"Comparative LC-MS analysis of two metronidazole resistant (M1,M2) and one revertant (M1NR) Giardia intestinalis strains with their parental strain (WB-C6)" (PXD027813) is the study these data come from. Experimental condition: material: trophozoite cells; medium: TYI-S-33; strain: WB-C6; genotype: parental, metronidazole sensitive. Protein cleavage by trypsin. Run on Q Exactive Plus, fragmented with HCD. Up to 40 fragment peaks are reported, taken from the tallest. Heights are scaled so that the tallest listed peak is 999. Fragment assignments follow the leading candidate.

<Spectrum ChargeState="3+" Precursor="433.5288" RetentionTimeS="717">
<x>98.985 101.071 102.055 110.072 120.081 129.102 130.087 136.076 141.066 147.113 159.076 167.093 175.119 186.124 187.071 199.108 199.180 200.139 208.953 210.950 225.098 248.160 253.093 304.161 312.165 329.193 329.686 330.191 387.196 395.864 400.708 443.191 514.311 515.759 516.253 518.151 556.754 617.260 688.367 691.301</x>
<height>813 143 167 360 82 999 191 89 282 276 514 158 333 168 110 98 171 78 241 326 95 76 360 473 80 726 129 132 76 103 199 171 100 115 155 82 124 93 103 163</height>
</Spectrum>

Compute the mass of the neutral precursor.
It comes to 1297.565 Da, via (m/z − 1.00728) × 3.

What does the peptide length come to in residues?
11 residues in total.

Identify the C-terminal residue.
Arginine, written R.

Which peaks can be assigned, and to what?
m/z 175.119: y1 +R
m/z 304.161: y2 +E
m/z 691.301: y6
m/z 443.191: y7++ +H[Carbamidomethyl]
m/z 556.754: y9++ +NL
m/z 187.071: b2 +DA
m/z 159.076: a2
m/z 102.055: imm. E
m/z 110.072: imm. H

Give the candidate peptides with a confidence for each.
DANLH[Carbamidomethyl]SANDER
Estimated confidence: fairly confident, 90%
Other contenders: none found

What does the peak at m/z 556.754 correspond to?
Ion: y9++. m/z: 556.754. Corresponds to the last 9 residues (NLHSANDER), charge 2+.

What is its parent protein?
Axoneme-associated protein GASP-180 (GL50803_0061565, A0A644EY22, Giardia intestinalis), residues 1547 to 1557 (not unique: other genes encoding it, 1).